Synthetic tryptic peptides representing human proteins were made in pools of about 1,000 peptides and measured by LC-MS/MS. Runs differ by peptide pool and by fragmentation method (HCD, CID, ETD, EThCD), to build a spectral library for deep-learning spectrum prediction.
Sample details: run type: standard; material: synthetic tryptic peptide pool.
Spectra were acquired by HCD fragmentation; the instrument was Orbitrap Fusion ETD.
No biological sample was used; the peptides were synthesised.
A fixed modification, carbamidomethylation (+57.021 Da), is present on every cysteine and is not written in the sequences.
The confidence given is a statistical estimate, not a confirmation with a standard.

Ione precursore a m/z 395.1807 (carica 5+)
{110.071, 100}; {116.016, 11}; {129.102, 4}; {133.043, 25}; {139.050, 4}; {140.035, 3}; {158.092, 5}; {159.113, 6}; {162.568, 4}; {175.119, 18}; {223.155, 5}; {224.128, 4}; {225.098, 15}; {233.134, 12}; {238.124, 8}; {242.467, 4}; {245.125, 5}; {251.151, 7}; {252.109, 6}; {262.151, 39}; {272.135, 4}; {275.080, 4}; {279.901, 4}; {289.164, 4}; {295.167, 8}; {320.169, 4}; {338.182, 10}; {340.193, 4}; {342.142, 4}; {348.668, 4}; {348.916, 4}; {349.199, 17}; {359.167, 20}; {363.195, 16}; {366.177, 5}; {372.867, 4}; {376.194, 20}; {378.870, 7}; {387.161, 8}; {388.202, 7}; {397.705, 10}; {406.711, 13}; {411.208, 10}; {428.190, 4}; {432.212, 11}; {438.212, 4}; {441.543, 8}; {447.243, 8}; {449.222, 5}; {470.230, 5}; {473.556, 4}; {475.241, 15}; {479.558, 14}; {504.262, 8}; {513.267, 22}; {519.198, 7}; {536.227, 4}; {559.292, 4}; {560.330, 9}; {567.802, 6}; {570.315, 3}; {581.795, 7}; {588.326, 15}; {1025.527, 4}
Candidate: HSLHLHSVNHCNCNSR (confident)
Mods: only the fixed ones; Molecular formula: C78H122N32O25S2; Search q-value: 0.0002; Measured neutral mass: 1970.867 Da; Stretches of unproven order: H1-S2, V8-N9
Identified fragments:
175.119	y1
262.151	y2
376.194	y3
536.227	y4
225.098	b2
338.182	b3
475.241	b4
238.124	b4++
588.326	b5
363.195	b6++
242.467	b6+++
406.711	b7++
1025.527	b9
513.267	b9++
581.795	b10++
388.202	b10+++
441.543	b11+++
479.558	b12+++
158.092	y1-NH3
245.125	y2-NH3
359.167	y3-NH3
519.198	y4-NH3
320.169	b3-H2O
570.315	b5-H2O
397.705	b7-H2O++
447.243	b8-H2O++
504.262	b9-H2O++
560.330	a5
223.155	int. LH-CO
251.151	int. LH
252.109	int. NH
275.080	int. CN
438.212	int. HSVN
110.071	H immonium
133.043	C(cam) immonium